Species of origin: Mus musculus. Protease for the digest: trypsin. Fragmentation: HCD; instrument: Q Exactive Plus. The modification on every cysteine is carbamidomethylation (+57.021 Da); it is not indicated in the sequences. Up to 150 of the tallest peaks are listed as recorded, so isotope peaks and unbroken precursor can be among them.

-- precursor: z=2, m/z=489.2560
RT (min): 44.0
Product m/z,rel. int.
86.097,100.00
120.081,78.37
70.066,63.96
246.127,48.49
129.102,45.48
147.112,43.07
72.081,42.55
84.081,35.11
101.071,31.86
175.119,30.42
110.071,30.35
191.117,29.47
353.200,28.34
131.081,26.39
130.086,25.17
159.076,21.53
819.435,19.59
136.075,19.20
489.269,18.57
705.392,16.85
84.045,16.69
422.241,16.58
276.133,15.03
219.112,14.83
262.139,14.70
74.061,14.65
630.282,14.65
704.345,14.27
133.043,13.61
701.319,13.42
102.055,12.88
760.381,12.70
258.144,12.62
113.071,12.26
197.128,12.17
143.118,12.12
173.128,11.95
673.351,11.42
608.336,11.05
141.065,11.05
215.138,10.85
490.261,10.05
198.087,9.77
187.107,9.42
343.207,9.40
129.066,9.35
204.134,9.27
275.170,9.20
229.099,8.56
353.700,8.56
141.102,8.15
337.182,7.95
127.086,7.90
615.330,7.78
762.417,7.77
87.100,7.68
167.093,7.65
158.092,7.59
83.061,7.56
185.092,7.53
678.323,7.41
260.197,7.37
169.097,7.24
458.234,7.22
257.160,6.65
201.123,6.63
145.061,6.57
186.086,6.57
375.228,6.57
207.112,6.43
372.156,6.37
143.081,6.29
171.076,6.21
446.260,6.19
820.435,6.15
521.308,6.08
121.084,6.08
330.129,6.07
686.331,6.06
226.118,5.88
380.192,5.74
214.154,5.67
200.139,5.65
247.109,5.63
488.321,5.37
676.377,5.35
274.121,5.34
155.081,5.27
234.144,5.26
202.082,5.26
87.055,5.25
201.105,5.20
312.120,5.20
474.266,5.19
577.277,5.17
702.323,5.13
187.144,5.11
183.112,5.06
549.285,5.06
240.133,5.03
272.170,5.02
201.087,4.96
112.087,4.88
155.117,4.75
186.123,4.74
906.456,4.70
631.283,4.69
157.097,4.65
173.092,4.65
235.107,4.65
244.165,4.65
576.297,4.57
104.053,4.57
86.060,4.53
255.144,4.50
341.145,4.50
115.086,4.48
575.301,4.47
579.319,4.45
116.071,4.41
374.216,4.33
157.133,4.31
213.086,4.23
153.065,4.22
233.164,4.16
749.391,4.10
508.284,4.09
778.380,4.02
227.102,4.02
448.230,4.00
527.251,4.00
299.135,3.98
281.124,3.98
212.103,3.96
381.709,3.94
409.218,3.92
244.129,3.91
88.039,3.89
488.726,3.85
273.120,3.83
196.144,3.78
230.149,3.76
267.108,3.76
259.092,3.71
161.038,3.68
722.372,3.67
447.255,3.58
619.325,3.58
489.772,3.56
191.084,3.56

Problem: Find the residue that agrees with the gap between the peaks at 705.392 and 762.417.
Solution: Difference 57.025, in line with glycine (G) (residue mass 57.021).

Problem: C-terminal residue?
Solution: Lysine (K).

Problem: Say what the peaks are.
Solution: 70.07 Imm-P, 72.08 Imm-V, 84.05 Imm-Q-NH3, 84.08 Imm-K-NH3, 101.07 Imm-Q, 120.08 Imm-F, 121.08 Imm-F 13C, 129.10 y1-H2O+, 130.09 y1-NH3+, 131.08 a2+, 141.07 b2-H2O+, 147.11 y1+, 159.08 b2+, 198.09 b3-H2O+, 202.08 internal-SGG, 212.10 internal-GGP, 257.16 y2-H2O+, 258.14 y2-NH3+, 273.12 b4+, 275.17 y2+, 299.14 internal-SGGP, 353.20 y6++, 353.70 y6++ 13C, 381.71 y7++, 422.24 y3+, 521.31 y4+, 608.34 y5+, 705.39 y6+, 762.42 y7+, 819.44 y8+, 820.44 y8+ 13C, 906.46 y9+

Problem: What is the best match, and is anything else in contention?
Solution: ASGGPSVFQK, probability 99%

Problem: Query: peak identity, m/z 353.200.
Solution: The ion observed at m/z 353.200 is y6++. It represents the last 6 residues (PSVFQK), charge 2+.

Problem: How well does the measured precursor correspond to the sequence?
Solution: The mass error is -0.4 ppm, as the calculated m/z is 489.2562.

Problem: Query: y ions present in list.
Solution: y1, y2, y3, y4, y5, y6, y7, y8 and y9.